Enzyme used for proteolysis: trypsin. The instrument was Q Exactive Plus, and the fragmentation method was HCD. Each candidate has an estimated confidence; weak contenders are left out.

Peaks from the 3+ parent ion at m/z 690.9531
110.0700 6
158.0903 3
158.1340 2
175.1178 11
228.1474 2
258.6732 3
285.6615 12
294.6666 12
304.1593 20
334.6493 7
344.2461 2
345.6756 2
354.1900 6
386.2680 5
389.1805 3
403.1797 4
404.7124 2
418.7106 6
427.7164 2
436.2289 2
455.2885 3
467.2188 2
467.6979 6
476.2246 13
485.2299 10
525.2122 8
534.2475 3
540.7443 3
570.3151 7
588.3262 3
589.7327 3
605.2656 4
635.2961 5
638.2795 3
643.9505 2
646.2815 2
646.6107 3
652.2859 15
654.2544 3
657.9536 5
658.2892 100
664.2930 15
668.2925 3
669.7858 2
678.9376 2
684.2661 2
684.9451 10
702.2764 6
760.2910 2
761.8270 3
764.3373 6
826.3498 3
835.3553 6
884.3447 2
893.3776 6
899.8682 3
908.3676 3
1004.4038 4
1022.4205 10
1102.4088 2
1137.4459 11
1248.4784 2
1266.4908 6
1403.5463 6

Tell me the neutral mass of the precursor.
A neutral mass of 2069.837 Da follows from (m/z − 1.00728) × 3.

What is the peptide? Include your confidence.
[TMT6plex]-RS[Phospho]DHEDEEETTEER
Estimated confidence: 0.99

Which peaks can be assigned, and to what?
[(175.1178, "y1 +R"), (304.1593, "y2 +E"), (534.2475, "y4 +TE"), (635.2961, "y5 +T"), (764.3373, "y6 +E"), (893.3776, "y7 +E"), (1022.4205, "y8 +E"), (1137.4459, "y9 +D"), (1266.4908, "y10 +E"), (1403.5463, "y11 +H"), (702.2764, "y11 2+"), (386.2680, "b1 +[TMT6plex]-R"), (668.2925, "b3 +S[Phospho]D"), (334.6493, "b3 2+"), (403.1797, "b4 2+ +H"), (467.6979, "b5 2+ +E"), (525.2122, "b6 2+ +D"), (589.7327, "b7 2+ +E"), (654.2544, "b8 2+ +E"), (884.3447, "b12 2+"), (158.0903, "y1-NH3"), (1004.4038, "y8-H2O"), (1248.4784, "y10-H2O"), (455.2885, "b2-H3PO4"), (228.1474, "b2-H3PO4 2+"), (570.3151, "b3-H3PO4"), (285.6615, "b3-H3PO4 2+"), (354.1900, "b4-H3PO4 2+"), (418.7106, "b5-H3PO4 2+"), (476.2246, "b6-H3PO4 2+"), (540.7443, "b7-H3PO4 2+"), (605.2656, "b8-H3PO4 2+"), (669.7858, "b9-H3PO4 2+"), (760.2910, "b10-H2O 2+"), (835.3553, "b12-H3PO4 2+"), (899.8682, "b13-H3PO4 2+"), (658.2892, "parent-H3PO4 3+"), (684.9451, "parent-H2O 3+"), (110.0700, "imm(H)")]